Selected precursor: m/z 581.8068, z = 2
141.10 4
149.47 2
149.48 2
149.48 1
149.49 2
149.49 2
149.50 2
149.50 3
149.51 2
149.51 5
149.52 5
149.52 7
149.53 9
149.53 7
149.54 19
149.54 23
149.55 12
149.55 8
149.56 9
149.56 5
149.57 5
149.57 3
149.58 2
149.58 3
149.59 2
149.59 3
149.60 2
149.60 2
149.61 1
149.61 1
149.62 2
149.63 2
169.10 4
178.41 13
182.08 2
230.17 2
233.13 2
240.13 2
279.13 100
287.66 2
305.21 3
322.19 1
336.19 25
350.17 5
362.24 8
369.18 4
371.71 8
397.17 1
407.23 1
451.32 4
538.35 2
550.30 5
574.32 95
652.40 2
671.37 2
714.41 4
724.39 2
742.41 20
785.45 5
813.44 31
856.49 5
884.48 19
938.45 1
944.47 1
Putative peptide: [+304.2071]-GPDPAAAPY
ID confidence: 99%
Chemical formula: C47[13C]7H80N10[15N]2O16 | Theoretical neutral mass: 1161.5991 Da | Bonds covered: 7 of 8 | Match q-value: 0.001 | Precursor neutral mass: 1161.599 Da | Specificity: one end was not made by the enzyme | Order not fixed by the main ion series: P2-D3
Assigned peaks:
141.10 4 internal PA-CO
149.47 2 ?
149.48 2 ?
149.48 1 ?
149.49 2 ?
149.49 2 ?
149.50 2 ?
149.50 3 ?
149.51 2 ?
149.51 5 ?
149.52 5 ?
149.52 7 ?
149.53 9 ?
149.53 7 ?
149.54 19 ?
149.54 23 ?
149.55 12 ?
149.55 8 ?
149.56 9 ?
149.56 5 ?
149.57 5 ?
149.57 3 ?
149.58 2 ?
149.58 3 ?
149.59 2 ?
149.59 3 ?
149.60 2 ?
149.60 2 ?
149.61 1 ?
149.61 1 ?
149.62 2 ?
149.63 2 ?
169.10 4 internal PA
178.41 13 ?
182.08 2 y1
230.17 2 ?
233.13 2 ?
240.13 2 internal PAA
279.13 100 y2
287.66 2 ?
305.21 3 intact tag
322.19 1 ?
336.19 25 ?
350.17 5 y3
362.24 8 b1
369.18 4 ?
371.71 8 ?
397.17 1 ?
407.23 1 ?
451.32 4 ?
538.35 2 ?
550.30 5 ?
574.32 95 b3
652.40 2 ?
671.37 2 b4
714.41 4 a5
724.39 2 b5-H2O
742.41 20 b5
785.45 5 a6
813.44 31 b6
856.49 5 a7
884.48 19 b7
938.45 1 ?
944.47 1 ?

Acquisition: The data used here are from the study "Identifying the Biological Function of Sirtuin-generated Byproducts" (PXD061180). This sample is of Homo sapiens origin. Experimental condition: strain: HCT116; material: cell lysate; extract: soluble fraction after 48-58 °C heat gradient; multiplexed treatments: water control, O-acetyl-ADP-ribose, ADP-ribose, nicotinamide, NAD, AMP (1 mM each). Proteins were subjected to digestion with trypsin. MS2 spectra: HCD, acquired on Orbitrap Fusion Lumos.